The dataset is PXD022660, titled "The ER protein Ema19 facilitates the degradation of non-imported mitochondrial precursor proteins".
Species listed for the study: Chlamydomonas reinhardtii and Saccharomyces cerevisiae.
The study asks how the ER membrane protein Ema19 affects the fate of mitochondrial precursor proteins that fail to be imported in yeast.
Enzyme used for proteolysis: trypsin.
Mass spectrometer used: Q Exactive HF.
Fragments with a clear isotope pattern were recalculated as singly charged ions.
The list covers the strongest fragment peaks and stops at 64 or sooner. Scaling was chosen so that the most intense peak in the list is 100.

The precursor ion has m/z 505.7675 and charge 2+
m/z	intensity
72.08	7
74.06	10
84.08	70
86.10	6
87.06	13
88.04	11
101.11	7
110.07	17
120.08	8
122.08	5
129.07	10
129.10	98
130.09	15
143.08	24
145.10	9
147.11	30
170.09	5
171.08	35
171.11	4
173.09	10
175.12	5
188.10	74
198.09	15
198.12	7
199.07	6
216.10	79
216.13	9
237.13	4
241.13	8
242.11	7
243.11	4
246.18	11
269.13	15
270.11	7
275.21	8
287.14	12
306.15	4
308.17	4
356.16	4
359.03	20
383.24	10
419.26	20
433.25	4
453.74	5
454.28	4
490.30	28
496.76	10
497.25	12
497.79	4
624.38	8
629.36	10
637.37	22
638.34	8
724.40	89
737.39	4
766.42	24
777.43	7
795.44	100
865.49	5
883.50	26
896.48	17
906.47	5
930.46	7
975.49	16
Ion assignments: 147.11: y1 +K, 275.21: y2 +K, 419.26: y4 +GS, 490.30: y5 +A, 637.37: y6 +F, 724.40: y7 +S, 795.44: y8 +A, 896.48: y9 +T, 216.10: b2 +NT, 287.14: b3 +A, 129.10: y1-H2O, 130.09: y1-NH3, 777.43: y8-H2O, 198.09: b2-H2O, 199.07: b2-NH3, 269.13: b3-H2O, 270.11: b3-NH3, 356.16: b4-H2O, 87.06: a1, 188.10: a2, 496.76: prec-H2O 2+, 129.07: int AG, 145.10: int TA-CO, 173.09: int TA, 198.12: int SK-H2O, 216.13: int SK, 306.15: int ASF, 74.06: immonium T, 84.08: immonium K-NH3, 101.11: immonium K, 120.08: immonium F
Best match: NTASFAGSKK
Assignment confidence: 99%
Precursor mass error: +1.2 ppm
Share of listed intensity explained: 71%
Backbone bonds with an ion: 8 of 9
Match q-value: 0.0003
Precursor neutral mass: 1009.520 Da
Order not shown by the fragments: G7-S8